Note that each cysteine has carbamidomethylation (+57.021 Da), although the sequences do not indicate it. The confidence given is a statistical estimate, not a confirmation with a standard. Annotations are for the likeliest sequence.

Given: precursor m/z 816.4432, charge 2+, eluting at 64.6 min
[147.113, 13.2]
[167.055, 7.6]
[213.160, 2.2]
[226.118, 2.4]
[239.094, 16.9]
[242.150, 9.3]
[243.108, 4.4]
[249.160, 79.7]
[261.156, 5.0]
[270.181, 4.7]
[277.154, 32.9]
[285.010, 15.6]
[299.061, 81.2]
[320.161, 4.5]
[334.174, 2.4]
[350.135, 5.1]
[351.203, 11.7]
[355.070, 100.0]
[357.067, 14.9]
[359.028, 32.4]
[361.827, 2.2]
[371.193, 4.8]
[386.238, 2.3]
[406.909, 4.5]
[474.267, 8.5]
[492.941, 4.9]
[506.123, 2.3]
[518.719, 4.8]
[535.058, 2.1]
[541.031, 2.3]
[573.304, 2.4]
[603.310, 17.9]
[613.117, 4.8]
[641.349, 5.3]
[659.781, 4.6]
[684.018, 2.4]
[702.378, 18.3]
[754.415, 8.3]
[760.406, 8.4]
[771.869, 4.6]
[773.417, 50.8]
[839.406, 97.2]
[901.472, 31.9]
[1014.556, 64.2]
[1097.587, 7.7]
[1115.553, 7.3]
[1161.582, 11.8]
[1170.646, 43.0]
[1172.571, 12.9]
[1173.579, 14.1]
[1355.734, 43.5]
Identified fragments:
m/z 147.113: y1
m/z 261.156: y2
m/z 474.267: y4
m/z 603.310: y5
m/z 702.378: y6
m/z 773.417: y7
m/z 901.472: y8
m/z 1014.556: y9
m/z 1170.646: y11
m/z 1355.734: y13
m/z 277.154: b2
m/z 334.174: b3
m/z 641.349: y12-NH3 2+
m/z 249.160: a2
m/z 213.160: internal VL
m/z 242.150: internal LQ
m/z 243.108: internal GQG
m/z 270.181: internal GVL
Interpretation: YLGQGVLQAVENVNK 99%
Elemental formula: C72H118N20O23; Precursor error: +2.4 ppm; Share of listed intensity explained: 46%; Residues the ladder does not order: Y1-L2, G5-V6, N12-V13

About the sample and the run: The proteins had been digested by trypsin. Spectrometer: Q Exactive.